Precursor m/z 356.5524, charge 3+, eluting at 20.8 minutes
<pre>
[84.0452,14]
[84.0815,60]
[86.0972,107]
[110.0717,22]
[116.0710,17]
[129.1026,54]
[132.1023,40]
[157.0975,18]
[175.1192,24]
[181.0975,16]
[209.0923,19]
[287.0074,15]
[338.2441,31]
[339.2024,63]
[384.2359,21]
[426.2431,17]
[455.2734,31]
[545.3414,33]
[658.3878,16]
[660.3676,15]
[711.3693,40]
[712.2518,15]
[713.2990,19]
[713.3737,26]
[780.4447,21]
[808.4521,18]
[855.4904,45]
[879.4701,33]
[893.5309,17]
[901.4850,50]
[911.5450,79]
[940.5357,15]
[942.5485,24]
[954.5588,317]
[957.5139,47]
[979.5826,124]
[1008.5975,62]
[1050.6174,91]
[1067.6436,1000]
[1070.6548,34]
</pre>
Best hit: RPRPSSVLR [90%]
Precursor error: -0.6 ppm
Explained intensity: 47%
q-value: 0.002
Species: Homo sapiens
Measured neutral mass: 1066.635 Da
Residues whose order the peaks leave open: P2-R3, P4-V7
Identified fragments:
1067.6436	precursor
86.0972	immonium L/I
911.5450	y8
175.1192	y1
780.4447	b7
893.5309	b8
658.3878	y6

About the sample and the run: Sample species: Homo sapiens. Experimental condition: material: lung tumor tissue; clinical group: non-small cell lung carcinoma; extract: MHC class I immunoprecipitation (W6/32), eluted peptides. Take into account that no protease digestion was applied to these peptides. Spectrometer: orbitrap.